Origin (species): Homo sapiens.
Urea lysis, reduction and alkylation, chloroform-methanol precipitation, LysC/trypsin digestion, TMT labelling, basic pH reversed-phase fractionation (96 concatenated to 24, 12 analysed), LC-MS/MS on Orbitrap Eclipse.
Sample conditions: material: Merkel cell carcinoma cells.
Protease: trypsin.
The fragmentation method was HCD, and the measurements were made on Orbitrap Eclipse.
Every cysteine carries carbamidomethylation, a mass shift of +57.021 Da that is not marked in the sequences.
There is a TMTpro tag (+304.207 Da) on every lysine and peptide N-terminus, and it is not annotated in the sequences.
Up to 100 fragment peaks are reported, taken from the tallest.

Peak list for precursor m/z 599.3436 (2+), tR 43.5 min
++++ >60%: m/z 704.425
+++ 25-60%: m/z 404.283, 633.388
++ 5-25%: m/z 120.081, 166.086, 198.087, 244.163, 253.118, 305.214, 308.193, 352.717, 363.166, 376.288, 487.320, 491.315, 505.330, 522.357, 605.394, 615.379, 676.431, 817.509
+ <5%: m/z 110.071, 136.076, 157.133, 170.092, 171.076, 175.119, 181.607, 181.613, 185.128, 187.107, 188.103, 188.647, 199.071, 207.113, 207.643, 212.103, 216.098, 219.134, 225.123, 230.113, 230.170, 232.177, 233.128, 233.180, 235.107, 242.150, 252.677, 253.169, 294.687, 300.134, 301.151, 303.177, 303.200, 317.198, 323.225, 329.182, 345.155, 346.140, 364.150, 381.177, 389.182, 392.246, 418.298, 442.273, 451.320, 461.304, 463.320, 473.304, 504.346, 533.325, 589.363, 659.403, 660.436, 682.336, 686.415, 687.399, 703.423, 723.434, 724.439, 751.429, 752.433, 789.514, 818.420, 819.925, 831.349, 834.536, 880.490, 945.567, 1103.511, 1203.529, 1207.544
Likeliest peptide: VTQAIQSF, 99%
Precursor error: +0.1 ppm; Protein's organism: Homo sapiens; Precursor neutral mass: 1196.673 Da; Residues whose order the peaks leave open: none
Labelled peaks: 166.086 y1 +F | 253.118 y2 +S | 381.177 y3 +Q | 404.283 b1 +V | 505.330 b2 +T | 633.388 b3 +Q | 704.425 b4 +A | 817.509 b5 +I | 945.567 b6 +Q | 235.107 y2-H2O | 363.166 y3-H2O | 364.150 y3-NH3 | 487.320 b2-H2O | 615.379 b3-H2O | 686.415 b4-H2O | 687.399 b4-NH3 | 376.288 a1 | 605.394 a3 | 676.431 a4 | 789.514 a5 | 157.133 int(AI-CO) | 185.128 int(AI) | 188.103 int(QS-CO) | 198.087 int(QS-H2O) | 212.103 int(TQ-H2O) | 216.098 int(QS) | 230.113 int(TQ) | 242.150 int(IQ) | 301.151 int(TQA) | 329.182 int(IQS) | 120.081 imm F | 305.214 tag ion